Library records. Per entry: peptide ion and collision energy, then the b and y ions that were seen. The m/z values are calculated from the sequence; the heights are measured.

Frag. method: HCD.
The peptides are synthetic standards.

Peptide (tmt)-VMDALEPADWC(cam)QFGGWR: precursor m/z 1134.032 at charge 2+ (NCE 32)
(175.119, 11) <y(1)>
(329.239, 43) <b(1)>
(361.198, 2) <y(2)>
(418.220, 3) <y(3)>
(460.279, 19) <b(2)>
(475.241, 7) <y(4)>
(575.306, 100) <b(3)>
(622.310, 6) <y(5)>
(646.343, 43) <b(4)>
(690.301, 1) <y(11)++>
(750.368, 5) <y(6)>
(759.427, 42) <b(5)>
(888.470, 80) <b(6)>
(910.399, 6) <y(7)>
(985.523, 3) <b(7)>
(1056.560, 5) <b(8)>
(1096.478, 91) <y(8)>
(1171.587, 29) <b(9)>
(1211.505, 7) <y(9)>
(1282.542, 4) <y(10)>
(1357.666, 4) <b(10)>
(1379.595, 79) <y(11)>
(1508.638, 17) <y(12)>
(1517.697, 2) <b(11)>
(1621.722, 10) <y(13)>
(1645.755, 2) <b(12)>
(1692.759, 31) <y(14)>
(1807.786, 7) <y(15)>
(1938.826, 11) <y(16)>

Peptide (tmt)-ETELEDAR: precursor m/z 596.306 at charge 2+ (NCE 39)
(175.119, 13) <y(1)>
(246.156, 100) <y(2)>
(359.213, 9) <b(1)>
(361.183, 4) <y(3)>
(460.260, 4) <b(2)>
(589.303, 16) <b(3)>
(603.310, 4) <y(5)>
(702.387, 8) <b(4)>
(732.352, 1) <y(6)>
(831.430, 7) <b(5)>
(833.400, 4) <y(7)>
(946.457, 31) <b(6)>
(1017.494, 2) <b(7)>

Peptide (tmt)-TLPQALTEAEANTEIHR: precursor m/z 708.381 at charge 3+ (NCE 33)
(175.119, 19) <y(1)>
(312.178, 14) <y(2)>
(328.180, 1) <y(5)++>
(331.218, 5) <b(1)>
(385.201, 2) <y(6)++>
(420.720, 5) <y(7)++>
(425.262, 11) <y(3)>
(444.302, 57) <b(2)>
(485.241, 4) <y(8)++>
(520.760, 5) <y(9)++>
(541.355, 2) <b(3)>
(554.305, 10) <y(4)>
(585.281, 3) <y(10)++>
(635.805, 3) <y(11)++>
(655.352, 15) <y(5)>
(669.413, 54) <b(4)>
(740.450, 100) <b(5)>
(769.395, 33) <y(6)>
(840.432, 46) <y(7)>
(853.534, 31) <b(6)>
(954.582, 7) <b(7)>
(969.475, 41) <y(8)>
(1040.512, 39) <y(9)>
(1083.625, 7) <b(8)>
(1154.662, 3) <b(9)>
(1169.555, 27) <y(10)>
(1270.602, 29) <y(11)>
(1283.704, 3) <b(10)>
(1383.686, 2) <y(12)>

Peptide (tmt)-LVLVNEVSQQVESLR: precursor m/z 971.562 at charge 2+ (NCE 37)
(175.119, 27) <y(1)>
(288.203, 5) <y(2)>
(343.254, 100) <b(1)>
(375.235, 26) <y(3)>
(442.323, 91) <b(2)>
(504.278, 6) <y(4)>
(555.407, 71) <b(3)>
(603.346, 6) <y(5)>
(654.475, 33) <b(4)>
(731.405, 5) <y(6)>
(768.518, 16) <b(5)>
(859.463, 5) <y(7)>
(897.561, 28) <b(6)>
(946.495, 17) <y(8)>
(996.629, 17) <b(7)>
(1045.564, 18) <y(9)>
(1083.661, 7) <b(8)>
(1174.606, 10) <y(10)>
(1211.720, 4) <b(9)>
(1288.649, 34) <y(11)>
(1339.778, 3) <b(10)>
(1387.718, 27) <y(12)>
(1438.847, 1) <b(11)>
(1500.802, 28) <y(13)>
(1567.889, 2) <b(12)>
(1599.870, 21) <y(14)>
(1768.005, 3) <b(14)>